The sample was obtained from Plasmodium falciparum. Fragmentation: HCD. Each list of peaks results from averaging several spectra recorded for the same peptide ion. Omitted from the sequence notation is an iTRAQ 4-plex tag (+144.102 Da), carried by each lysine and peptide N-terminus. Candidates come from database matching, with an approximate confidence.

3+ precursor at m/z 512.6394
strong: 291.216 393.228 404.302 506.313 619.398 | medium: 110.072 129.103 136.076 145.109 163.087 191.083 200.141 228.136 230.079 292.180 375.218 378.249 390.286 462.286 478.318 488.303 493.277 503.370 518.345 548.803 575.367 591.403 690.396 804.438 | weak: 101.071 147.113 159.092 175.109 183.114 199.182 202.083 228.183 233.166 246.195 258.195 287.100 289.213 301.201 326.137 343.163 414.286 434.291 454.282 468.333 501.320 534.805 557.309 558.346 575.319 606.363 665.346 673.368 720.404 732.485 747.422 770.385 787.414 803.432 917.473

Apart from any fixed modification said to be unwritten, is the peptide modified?
No, there is none to report.

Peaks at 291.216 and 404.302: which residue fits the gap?
The gap comes to 113.086. The residue that fits is leucine or isoleucine (L/I), residue mass 113.084.

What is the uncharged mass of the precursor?
1534.896 Da; that is (m/z − 1.00728) times 3.

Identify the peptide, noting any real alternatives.
FTILLNDGNIK (very strong)

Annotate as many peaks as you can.
291.216 y1, 404.302 y2, 518.345 y3, 575.367 y4, 690.396 y5, 804.438 y6, 292.180 b1, 393.228 b2, 506.313 b3, 619.398 b4, 732.485 b5, 501.320 y3-NH3, 558.346 y4-NH3, 673.368 y5-NH3, 787.414 y6-NH3, 375.218 b2-H2O, 488.303 b3-H2O, 478.318 a3, 591.403 a4, 200.141 internal LN-CO, 202.083 internal ND-CO, 228.136 internal LN, 230.079 internal ND, 287.100 internal NDG, 343.163 internal LND, 145.109 cleaved tag

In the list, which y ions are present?
y1, y2, y3, y4, y5 and y6.

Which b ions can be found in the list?
b1, b2, b3, b4 and b5.

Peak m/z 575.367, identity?
What appears at m/z 575.367 is y4, namely the last 4 residues (GNIK), charge 1+.